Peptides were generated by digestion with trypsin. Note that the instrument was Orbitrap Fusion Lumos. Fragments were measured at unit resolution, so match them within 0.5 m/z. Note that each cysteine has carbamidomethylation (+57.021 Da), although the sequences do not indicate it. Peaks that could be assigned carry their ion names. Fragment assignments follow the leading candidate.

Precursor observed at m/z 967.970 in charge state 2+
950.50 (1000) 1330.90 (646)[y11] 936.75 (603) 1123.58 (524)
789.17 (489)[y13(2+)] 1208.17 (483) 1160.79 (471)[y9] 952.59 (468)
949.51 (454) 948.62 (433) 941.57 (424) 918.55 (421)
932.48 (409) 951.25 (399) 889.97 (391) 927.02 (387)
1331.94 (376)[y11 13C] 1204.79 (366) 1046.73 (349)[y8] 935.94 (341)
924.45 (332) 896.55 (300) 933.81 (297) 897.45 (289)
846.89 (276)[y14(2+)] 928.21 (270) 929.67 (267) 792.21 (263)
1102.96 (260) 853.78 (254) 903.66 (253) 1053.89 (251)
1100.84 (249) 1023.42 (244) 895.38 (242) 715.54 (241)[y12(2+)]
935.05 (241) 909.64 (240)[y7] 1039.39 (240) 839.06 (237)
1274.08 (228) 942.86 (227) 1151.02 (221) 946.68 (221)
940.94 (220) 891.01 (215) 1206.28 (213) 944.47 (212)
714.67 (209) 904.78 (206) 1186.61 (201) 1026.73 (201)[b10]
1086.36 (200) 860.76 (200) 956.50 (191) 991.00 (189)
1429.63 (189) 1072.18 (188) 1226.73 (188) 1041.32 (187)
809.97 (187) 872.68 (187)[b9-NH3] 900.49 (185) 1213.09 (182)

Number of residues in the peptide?
The peptide is 17 residues long.

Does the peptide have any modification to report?
Modifications to report: none.

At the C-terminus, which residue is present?
Residue: lysine (K).

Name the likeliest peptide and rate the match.
GSVDFVGINHYTTYYAK, very strong, 98%

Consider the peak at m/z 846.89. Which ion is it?
The m/z 846.89 peak is y14(2+), meaning the last 14 residues (DFVGINHYTTYYAK), charge 2+.

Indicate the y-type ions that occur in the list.
y7, y8, y9, y11, y12, y13 and y14.

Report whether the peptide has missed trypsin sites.
None present.